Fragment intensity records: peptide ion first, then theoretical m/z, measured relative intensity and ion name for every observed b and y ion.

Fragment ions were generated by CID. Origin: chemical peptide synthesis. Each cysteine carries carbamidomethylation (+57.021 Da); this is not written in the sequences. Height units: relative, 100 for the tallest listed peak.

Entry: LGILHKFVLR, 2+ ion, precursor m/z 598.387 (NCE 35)
171.113 0.37 <b2>, 175.119 3.03 <y1>, 284.197 17.52 <b3>, 288.203 5.47 <y2>, 331.721 0.60 <y5++>, 387.271 10.97 <y3>
397.281 2.48 <b4>, 400.250 34.94 <y6++>, 405.255 0.95 <b7++>, 454.789 0.85 <b8++>, 456.793 41.43 <y7++>, 511.331 2.51 <b9++>
513.335 23.55 <y8++>, 534.340 100.00 <y4>, 541.845 36.99 <y9++>, 662.435 99.37 <y5>, 799.494 99.71 <y6>, 809.503 4.58 <b7>
908.572 6.76 <b8>, 912.578 23.97 <y7>, 1021.656 13.39 <b9>, 1025.662 1.73 <y8>, 1082.683 1.12 <y9>

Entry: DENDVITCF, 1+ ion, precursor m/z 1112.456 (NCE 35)
326.117 2.11 <y2>, 359.120 2.26 <b3>, 427.165 8.75 <y3>, 474.147 12.50 <b4>, 540.249 31.18 <y4>, 573.215 32.32 <b5>
639.317 5.73 <y5>, 686.299 73.93 <b6>, 754.344 2.08 <y6>, 787.347 47.61 <b7>, 868.387 9.64 <y7>, 947.378 100.00 <b8>
997.430 0.59 <y8>

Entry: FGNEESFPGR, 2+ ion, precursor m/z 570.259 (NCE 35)
175.119 4.62 <y1>, 205.097 3.42 <b2>, 232.140 4.65 <y2>, 319.140 8.90 <b3>, 329.193 100.00 <y3>, 411.193 0.21 <y7++>
448.183 22.56 <b4>, 468.215 13.72 <y8++>, 476.262 40.58 <y4>, 496.725 2.75 <y9++>, 563.294 68.16 <y5>, 577.225 2.46 <b5>
664.257 10.21 <b6>, 692.336 58.54 <y6>, 811.326 15.21 <b7>, 821.379 19.15 <y7>, 908.378 1.98 <b8>, 935.422 8.42 <y8>
965.400 1.82 <b9>, 992.443 6.79 <y9>

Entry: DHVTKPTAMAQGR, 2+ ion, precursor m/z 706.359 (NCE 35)
232.140 0.22 <y2>, 253.093 21.94 <b2>, 317.160 0.68 <y6++>, 339.682 0.15 <b6++>, 352.162 32.15 <b3>, 360.199 0.40 <y3>
367.684 0.47 <y7++>, 431.236 2.08 <y4>, 453.209 12.41 <b4>, 480.258 1.58 <y9++>, 526.763 0.74 <b10++>, 562.277 2.85 <y5>
580.316 4.39 <y11++>, 581.304 13.53 <b5>, 619.303 0.68 <b12++>, 633.314 4.60 <y6>, 648.846 61.77 <y12++>, 678.357 5.60 <b6>
734.361 1.99 <y7>, 779.405 0.50 <b7>, 831.414 100.00 <y8>, 850.442 1.50 <b8>, 959.509 15.75 <y9>, 981.482 1.50 <b9>
1052.519 1.24 <b10>, 1060.557 38.35 <y10>, 1159.625 11.32 <y11>, 1180.578 0.55 <b11>, 1237.599 0.32 <b12>